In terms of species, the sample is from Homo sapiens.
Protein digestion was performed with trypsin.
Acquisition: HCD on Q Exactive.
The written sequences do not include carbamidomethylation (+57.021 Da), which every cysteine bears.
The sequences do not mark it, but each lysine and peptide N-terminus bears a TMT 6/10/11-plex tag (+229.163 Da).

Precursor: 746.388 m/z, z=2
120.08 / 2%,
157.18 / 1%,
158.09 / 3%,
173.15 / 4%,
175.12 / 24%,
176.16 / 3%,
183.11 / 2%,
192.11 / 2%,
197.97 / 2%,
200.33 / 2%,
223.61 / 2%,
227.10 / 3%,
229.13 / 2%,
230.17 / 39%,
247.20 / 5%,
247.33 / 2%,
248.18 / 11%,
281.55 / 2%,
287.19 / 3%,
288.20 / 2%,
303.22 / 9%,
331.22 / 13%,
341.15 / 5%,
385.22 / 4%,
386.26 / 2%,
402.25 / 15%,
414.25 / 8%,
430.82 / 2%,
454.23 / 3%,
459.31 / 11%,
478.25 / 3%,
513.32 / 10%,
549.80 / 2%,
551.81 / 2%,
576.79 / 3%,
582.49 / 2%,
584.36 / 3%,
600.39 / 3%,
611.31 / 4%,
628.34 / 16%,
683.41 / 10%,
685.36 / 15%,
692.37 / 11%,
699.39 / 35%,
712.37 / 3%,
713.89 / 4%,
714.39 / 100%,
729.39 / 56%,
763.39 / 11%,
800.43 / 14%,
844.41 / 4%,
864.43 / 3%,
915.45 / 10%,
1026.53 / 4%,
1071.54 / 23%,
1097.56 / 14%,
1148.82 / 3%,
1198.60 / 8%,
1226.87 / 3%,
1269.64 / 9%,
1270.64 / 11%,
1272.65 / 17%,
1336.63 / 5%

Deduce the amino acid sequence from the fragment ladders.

The 2+ precursor ion, m/z 746.388, has neutral mass 1490.761 Da.

In the y series, reading runs from the C-terminus and begins at water plus a proton (19.018):
y1 175.12: +156.10 = R
y2 288.20: +113.08 = L/I
y3 402.25: +114.05 = N
y5 628.34: +226.09 = a gap that could be E + P
y6 729.39: +101.05 = T
y7 844.41: +115.02 = D
y8 915.45: +71.04 = A
Beyond the last y ion, up to the whole peptide (MH+): 576.32 = a gap that this step does not resolve

From a start of one proton (1.007), the b ions read from the N-terminal end:
b1 331.22: +330.21 = T with the terminal +229.16
b2 478.25: +147.03 = M(+15.99)
b? 763.39: +285.14 = a gap that could be E + R, or V + W
b? 864.43: +101.04 = T

Given the precursor mass, the b ion at 478.25 and the y ion at 915.45 break bonds that are 99.08 apart: V

From these steps alone: TM(ox)VADT<226.09>NLR. Any L could be I.

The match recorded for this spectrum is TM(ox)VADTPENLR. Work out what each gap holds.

226.09 Da is PE, whose residues add up to 226.095.
Peptide mass: 1490.760 Da (calculated).

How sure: secure, 99%
Fragment assignments: 714.39 = precursor-CH4SO++ | 729.39 = y6 | 230.17 = whole tag | 699.39 = b5-CH4SO | 175.12 = y1 | 628.34 = y5 | 402.25 = y3 | 800.43 = b6-CH4SO | 1097.56 = y10-CH4SO | 331.22 = b1 | 763.39 = b5 | 513.32 = b3-CH4SO | 915.45 = y8 | 303.22 = a1 | 414.25 = b2-CH4SO | 341.15 = PEN internal | 611.31 = y5-NH3 | 844.41 = y7 | 385.22 = y3-NH3 | 1026.53 = b8-CH4SO | 712.37 = y6-NH3 | 454.23 = PENL internal | 864.43 = b6 | 478.25 = b2 | 584.36 = b4-CH4SO | 158.09 = y1-NH3 | 288.20 = y2